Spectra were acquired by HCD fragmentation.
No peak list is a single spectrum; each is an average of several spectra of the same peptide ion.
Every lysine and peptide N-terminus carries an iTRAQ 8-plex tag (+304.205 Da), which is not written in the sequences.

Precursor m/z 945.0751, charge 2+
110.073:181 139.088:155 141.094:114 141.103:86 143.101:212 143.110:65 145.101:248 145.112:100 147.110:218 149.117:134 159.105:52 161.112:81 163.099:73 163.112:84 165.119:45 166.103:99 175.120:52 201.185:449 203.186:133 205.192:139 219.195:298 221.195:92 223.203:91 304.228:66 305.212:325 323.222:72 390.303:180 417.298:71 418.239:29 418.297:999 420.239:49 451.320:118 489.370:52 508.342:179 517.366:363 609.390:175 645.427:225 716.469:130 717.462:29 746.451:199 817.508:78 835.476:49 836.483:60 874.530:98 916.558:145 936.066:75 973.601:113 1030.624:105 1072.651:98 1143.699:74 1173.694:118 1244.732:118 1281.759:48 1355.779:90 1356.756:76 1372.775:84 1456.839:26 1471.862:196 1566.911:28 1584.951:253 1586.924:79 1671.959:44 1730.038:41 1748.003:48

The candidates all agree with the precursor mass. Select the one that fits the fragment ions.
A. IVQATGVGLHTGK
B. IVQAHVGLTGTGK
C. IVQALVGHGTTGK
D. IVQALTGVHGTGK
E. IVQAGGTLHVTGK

A: IVQATGVGLHTGK. Matched b and y ions per candidate: 19 for A, 11 for B, 11 for C, 11 for D and 11 for E.

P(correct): 99%
Peak identities: 451.32 [y1] | 508.34 [y2] | 609.39 [y3] | 746.45 [y4] | 916.56 [y6] | 1072.65 [y8] | 1173.69 [y9] | 1244.73 [y10] | 1372.78 [y11] | 1471.86 [y12] | 418.30 [b1] | 517.37 [b2] | 645.43 [b3] | 716.47 [b4] | 817.51 [b5] | 874.53 [b6] | 973.60 [b7] | 1030.62 [b8] | 1143.70 [b9] | 1355.78 [y11-NH3] | 390.30 [a1] | 489.37 [a2] | 936.07 [prec-H2O(2+)] | 110.07 [H immonium] | 305.21 [tag ion] | 717.46 [b4 M+1]